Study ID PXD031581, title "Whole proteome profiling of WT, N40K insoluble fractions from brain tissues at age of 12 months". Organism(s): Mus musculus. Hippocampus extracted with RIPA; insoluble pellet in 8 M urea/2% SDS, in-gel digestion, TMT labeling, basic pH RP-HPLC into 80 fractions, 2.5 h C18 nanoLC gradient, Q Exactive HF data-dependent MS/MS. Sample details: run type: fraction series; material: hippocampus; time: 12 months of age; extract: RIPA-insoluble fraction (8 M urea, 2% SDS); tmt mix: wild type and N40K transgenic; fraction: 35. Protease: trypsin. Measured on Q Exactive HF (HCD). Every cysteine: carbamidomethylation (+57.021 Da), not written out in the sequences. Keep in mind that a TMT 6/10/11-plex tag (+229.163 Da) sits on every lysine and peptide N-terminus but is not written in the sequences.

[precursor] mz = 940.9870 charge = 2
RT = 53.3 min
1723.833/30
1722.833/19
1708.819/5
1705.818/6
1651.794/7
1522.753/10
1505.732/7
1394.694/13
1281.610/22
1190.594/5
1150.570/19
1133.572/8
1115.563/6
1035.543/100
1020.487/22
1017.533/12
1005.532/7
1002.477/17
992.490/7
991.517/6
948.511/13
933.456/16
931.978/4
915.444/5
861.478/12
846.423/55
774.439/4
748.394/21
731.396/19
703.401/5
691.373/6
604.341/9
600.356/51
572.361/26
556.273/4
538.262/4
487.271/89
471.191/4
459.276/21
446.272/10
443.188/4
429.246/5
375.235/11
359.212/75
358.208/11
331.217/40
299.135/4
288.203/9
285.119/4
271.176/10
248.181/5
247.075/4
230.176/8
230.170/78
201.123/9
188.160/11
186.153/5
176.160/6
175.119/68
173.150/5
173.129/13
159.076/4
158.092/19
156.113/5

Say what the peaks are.
y1 +R 175.12
y2 +L 288.20
y3 +S 375.24
y4 +A 446.27
y6 +GT 604.34
y7 +S 691.37
y8 +G 748.39
y9 +L 861.48
y10 +S 948.51
y11 +S 1035.54
y12 +N(+0.98) 1150.57
y13 +M 1281.61
y14 +L 1394.69
y15 +Q 1522.75
b1 +E 359.21
b2 +Q 487.27
b3 +L 600.36
b4 +M 731.40
b5 +N(+0.98) 846.42
b6 +S 933.46
b7 +S 1020.49
b8 +L 1133.57
b9 +G 1190.59
y1-NH3 158.09
y2-NH3 271.18
y3-NH3 358.21
y4-NH3 429.25
y11-H2O 1017.53
y15-NH3 1505.73
b6-H2O 915.44
b7-H2O 1002.48
b8-H2O 1115.56
a1 331.22
a2 459.28
a3 572.36
a4 703.40
a7 992.49
p-H2O(2+) 931.98
int(GT) 159.08
int(SL-CO) 173.13
int(SL) 201.12
int(MN(+0.98)) 247.08
whole tag 230.17

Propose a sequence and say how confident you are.
EQLMN(+0.98)SSLGSGTASLR
Match confidence: 99%

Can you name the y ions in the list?
y1, y2, y3, y4, y6, y7, y8, y9, y10, y11, y12, y13, y14 and y15.

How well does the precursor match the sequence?
The error is +4.4 ppm relative to the theoretical m/z of 940.9829.